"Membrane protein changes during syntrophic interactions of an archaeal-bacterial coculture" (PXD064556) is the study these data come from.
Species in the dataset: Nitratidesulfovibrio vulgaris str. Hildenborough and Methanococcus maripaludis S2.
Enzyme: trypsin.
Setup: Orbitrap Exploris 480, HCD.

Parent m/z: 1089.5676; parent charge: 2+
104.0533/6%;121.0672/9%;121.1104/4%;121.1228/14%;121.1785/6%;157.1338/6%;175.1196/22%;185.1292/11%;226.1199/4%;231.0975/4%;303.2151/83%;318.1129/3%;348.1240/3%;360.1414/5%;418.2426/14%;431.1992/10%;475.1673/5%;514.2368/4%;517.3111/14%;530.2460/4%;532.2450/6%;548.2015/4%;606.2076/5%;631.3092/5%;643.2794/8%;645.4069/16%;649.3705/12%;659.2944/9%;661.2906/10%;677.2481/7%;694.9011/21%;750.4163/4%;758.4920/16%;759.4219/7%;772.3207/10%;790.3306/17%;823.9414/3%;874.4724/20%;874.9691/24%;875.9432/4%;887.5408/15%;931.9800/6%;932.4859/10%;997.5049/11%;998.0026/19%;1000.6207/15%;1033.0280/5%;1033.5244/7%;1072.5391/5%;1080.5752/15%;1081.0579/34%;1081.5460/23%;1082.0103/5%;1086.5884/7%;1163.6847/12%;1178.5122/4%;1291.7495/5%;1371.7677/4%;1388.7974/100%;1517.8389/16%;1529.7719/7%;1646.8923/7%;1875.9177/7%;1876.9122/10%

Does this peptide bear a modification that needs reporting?
No, nothing to report.

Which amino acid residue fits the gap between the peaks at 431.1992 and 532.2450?
The distance between the peaks is 101.0458, which fits the residue mass of threonine (T), 101.0477.

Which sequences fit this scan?
1. LAMDTEEPQYLELKVDKR (confident, 99%)

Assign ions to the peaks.
- 175.1196: y1+ +R
- 303.2151: y2+ +K
- 418.2426: y3+ +D
- 517.3111: y4+ +V
- 645.4069: y5+ +K
- 758.4920: y6+ +L
- 887.5408: y7+ +E
- 1000.6207: y8+ +L
- 1163.6847: y9+ +Y
- 1291.7495: y10+ +Q
- 1388.7974: y11+ +P
- 694.9011: y11++
- 1517.8389: y12+ +E
- 759.4219: y12++
- 1646.8923: y13+ +E
- 823.9414: y13++
- 874.4724: y14++ +T
- 931.9800: y15++ +D
- 997.5049: y16++ +M
- 1033.0280: y17++ +A
- 185.1292: b2+ +LA
- 431.1992: b4+ +MD
- 532.2450: b5+ +T
- 661.2906: b6+ +E
- 790.3306: b7+ +E
- 1178.5122: b10+ +PQY
- 1875.9177: b16+
- 1371.7677: y11-NH3+
- 750.4163: y12-H2O++
- 514.2368: b5-H2O+
- 643.2794: b6-H2O+
- 772.3207: b7-H2O+
- 157.1338: a2+
- 1081.0579: precursor-NH3++
- 226.1199: internal PQ
- 231.0975: internal TE
- 318.1129: internal AMD
- 348.1240: internal MDT
- 360.1414: internal TEE
- 475.1673: internal DTEE
- 631.3092: internal PQYLE
- 104.0533: immonium M
- 874.9691: y14++ iso1
- 932.4859: y15++ iso1
- 998.0026: y16++ iso1
- 1033.5244: y17++ iso1
- 1876.9122: b16+ iso1

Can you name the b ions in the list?
b2, b4, b5, b6, b7, b10 and b16.

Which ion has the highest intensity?
The peak at m/z 1388.7974 belongs to y11+, i.e. the last 11 residues (PQYLELKVDKR), charge 1+.

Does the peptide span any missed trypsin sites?
2 missed, following K14 and K17.